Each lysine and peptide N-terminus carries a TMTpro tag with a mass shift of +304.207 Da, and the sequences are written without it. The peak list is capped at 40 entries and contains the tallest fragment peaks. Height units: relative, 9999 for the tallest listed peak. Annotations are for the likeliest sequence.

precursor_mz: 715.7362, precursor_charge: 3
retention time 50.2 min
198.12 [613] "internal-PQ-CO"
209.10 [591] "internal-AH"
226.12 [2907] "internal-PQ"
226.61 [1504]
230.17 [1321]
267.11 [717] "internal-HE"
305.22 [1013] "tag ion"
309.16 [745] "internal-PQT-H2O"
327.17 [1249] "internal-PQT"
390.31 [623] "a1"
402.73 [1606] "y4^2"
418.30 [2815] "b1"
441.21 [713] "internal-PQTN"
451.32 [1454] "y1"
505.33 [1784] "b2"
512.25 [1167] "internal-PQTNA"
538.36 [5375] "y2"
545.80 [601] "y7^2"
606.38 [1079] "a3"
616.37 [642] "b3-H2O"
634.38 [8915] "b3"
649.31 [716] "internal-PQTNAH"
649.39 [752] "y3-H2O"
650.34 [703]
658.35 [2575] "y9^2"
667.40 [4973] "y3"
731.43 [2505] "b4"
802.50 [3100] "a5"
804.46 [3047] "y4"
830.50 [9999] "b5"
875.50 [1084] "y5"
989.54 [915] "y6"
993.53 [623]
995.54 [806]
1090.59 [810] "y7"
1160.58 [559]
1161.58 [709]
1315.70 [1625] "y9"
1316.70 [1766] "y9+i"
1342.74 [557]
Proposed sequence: LSEPVPQTNAHESK
Conf.: 99%
Mods: only the fixed ones
Formula: C81[13C]14H155N21[15N]4O30
Theoretical neutral mass: 2144.1723 Da
Backbone bonds with an ion: 12 of 13
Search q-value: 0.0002
From protein: 1-phosphatidylinositol 4,5-bisphosphate phosphodiesterase gamma-1 (Plcg1, Q62077)
Protein positions: 653-666
Species: Mus musculus

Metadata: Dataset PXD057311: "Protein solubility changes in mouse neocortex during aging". The sample was prepared from Mus musculus. The study examines how protein solubility changes in mouse neocortex during aging, profiling the insoluble proteome (insolubilome) as a readout of proteostasis. Neocortex tissue fractions from mice of different ages were labelled with 18-plex TMT, pooled and fractionated, so every run contains all conditions. The sample: run type: fraction series; material: neocortex; fraction: basic pH fraction 64. Proteolytic enzyme: trypsin. Fragmentation by HCD; spectra measured on Orbitrap Exploris 480.